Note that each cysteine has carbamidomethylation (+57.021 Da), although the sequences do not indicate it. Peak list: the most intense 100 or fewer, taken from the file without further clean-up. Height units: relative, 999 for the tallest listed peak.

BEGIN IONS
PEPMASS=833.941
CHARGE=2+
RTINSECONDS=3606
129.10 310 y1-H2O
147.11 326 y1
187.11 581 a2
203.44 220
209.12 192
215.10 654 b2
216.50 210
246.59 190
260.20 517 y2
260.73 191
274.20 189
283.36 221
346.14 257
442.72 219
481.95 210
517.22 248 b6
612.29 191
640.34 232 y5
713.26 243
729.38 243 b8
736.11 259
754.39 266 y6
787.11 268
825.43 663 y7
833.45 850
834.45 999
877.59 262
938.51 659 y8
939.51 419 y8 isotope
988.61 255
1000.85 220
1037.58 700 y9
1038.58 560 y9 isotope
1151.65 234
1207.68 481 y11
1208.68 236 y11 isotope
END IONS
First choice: DVSSAGLVIANHQDIK
How sure: confident
Chemical formula: C71H119N21O25
Explained intensity: 55%
Bond coverage: 10 of 15
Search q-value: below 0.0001
Residues the ladder does not order: D1-V2, S3-A5, H12-D14

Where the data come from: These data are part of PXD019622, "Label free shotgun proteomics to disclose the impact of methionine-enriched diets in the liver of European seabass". The sample was prepared from Dicentrarchus labrax. The sample: material: liver; time: 85 days of feeding. Digested with trypsin. Run on Q Exactive.